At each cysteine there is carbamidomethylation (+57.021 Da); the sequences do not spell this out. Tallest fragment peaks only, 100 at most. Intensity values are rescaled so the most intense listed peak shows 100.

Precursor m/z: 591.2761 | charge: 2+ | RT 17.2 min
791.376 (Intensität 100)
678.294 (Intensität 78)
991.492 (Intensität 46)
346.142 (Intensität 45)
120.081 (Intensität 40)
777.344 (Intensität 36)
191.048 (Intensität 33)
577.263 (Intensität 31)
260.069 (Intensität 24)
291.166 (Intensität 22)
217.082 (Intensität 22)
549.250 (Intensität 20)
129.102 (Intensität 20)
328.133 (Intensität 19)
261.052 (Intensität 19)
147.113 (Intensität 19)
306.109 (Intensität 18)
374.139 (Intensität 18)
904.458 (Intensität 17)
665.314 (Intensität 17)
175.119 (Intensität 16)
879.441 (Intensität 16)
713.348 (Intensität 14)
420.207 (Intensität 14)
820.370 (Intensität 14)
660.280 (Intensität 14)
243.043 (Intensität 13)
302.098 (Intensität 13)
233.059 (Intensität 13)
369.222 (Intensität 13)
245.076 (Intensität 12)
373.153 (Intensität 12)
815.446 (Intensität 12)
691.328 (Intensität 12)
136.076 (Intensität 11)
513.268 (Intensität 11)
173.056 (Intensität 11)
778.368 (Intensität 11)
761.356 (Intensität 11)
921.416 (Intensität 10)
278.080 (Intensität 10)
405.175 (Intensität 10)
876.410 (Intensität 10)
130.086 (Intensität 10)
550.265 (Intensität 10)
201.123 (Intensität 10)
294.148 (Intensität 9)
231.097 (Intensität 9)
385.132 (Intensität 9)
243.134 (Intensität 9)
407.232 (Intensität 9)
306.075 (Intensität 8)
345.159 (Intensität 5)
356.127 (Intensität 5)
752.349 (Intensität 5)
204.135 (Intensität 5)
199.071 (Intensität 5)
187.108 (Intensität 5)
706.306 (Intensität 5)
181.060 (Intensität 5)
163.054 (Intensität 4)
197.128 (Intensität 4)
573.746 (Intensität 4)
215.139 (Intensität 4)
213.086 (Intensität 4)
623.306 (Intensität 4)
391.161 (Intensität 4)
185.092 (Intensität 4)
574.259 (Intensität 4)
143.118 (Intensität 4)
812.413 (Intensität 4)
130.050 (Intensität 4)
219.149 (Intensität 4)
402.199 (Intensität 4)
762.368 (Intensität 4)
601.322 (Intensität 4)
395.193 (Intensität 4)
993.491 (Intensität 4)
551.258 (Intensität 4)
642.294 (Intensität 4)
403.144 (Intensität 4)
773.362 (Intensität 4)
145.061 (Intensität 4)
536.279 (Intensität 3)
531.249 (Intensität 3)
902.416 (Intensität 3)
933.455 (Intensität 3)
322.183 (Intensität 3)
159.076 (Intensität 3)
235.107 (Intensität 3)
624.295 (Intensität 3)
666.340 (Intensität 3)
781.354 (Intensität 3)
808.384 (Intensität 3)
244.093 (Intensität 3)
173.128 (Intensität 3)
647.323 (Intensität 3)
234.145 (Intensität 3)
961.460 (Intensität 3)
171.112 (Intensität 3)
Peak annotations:
147.113: y1 +K
234.145: y2 +S
291.166: y3 +G
420.207: y4 +E
549.250: y5 +E
678.294: y6 +E
791.376: y7 +I
904.458: y8 +L
991.492: y9 +S
191.048: b1 +(carb)-M(ox)
278.080: b2 +S
391.161: b3 +L
129.102: y1-18
130.086: y1-17
402.199: y4-18
660.280: y6-18
773.362: y7-18
260.069: b2-18
373.153: b3-18
163.054: a1
403.144: int EEGS
Top candidate: (carb)-M(ox)SLIEEEGSK, probable
PTMs: carbamylation on the N-terminus and oxidation on M1; Precursor mass error: +8.0 ppm; Intensity explained: 39%

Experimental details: Taxonomy: Homo sapiens. The sample: run type: fraction series; strain: HEK293; material: cells; fraction: 03. Protease for the digest: trypsin. Fragmented using HCD.